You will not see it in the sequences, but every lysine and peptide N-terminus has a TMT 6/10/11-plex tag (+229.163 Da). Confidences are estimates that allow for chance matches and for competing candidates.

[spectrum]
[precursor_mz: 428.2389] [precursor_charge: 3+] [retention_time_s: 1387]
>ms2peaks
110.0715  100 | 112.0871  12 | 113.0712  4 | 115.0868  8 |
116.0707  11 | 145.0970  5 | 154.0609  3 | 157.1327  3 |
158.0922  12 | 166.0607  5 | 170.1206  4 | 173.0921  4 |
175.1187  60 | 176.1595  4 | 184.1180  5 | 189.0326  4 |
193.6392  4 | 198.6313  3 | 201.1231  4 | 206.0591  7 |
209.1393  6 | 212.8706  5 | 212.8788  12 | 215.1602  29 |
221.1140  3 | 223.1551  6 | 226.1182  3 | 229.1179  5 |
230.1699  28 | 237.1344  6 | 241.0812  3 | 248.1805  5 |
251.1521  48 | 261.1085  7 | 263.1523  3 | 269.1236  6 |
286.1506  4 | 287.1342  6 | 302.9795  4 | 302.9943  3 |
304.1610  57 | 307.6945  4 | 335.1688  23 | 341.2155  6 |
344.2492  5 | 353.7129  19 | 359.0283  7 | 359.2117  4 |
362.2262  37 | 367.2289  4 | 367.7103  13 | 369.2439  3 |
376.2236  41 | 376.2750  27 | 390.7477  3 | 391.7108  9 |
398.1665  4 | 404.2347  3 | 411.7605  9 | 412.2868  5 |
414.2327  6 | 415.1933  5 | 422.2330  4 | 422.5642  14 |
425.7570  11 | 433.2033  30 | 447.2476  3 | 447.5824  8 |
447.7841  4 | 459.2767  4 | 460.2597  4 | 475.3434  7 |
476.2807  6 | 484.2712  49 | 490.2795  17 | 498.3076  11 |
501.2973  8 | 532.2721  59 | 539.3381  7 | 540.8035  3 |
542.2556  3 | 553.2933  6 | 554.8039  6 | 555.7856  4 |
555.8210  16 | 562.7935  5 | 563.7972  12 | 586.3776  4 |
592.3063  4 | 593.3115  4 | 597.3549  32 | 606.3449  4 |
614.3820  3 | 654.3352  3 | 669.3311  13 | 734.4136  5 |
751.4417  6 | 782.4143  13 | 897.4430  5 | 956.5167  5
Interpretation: RDLHVEER (0.99)
Error: -3.4 ppm
Share of listed intensity explained: 63%
Backbone bonds with an ion: 7 of 7
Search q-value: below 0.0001
Organism: Equus caballus
Order not fixed by the main ion series: none
Peak assignments:
- immonium H, 110.0715
- immonium R-17, 112.0871
- y1-17, 158.0922
- y1, 175.1187
- b1^2, 193.6392
- int DL-28, 201.1231
- int HV-28, 209.1393
- int DL, 229.1179
- cleaved tag, 230.1699
- int HV, 237.1344
- b2^2, 251.1521
- y2-18, 286.1506
- y2-17, 287.1342
- y2, 304.1610
- b3^2, 307.6945
- y5^2, 335.1688
- b4-17^2, 367.7103
- b4^2, 376.2236
- y6^2, 391.7108
- y3-18, 415.1933
- precursor-18^3, 422.2330
- precursor-17^3, 422.5642
- b5^2, 425.7570
- y3, 433.2033
- b2-17, 484.2712
- b6^2, 490.2795
- b2, 501.2973
- y4, 532.2721
- b7^2, 554.8039
- b3-17, 597.3549
- b3, 614.3820
- y5, 669.3311
- b4-17, 734.4136
- b4, 751.4417
- y6, 782.4143
- y7, 897.4430

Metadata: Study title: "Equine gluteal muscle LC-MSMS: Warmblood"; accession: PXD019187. Sample origin: Equus caballus. Proteolysis: trypsin. The instrument was Q Exactive HF.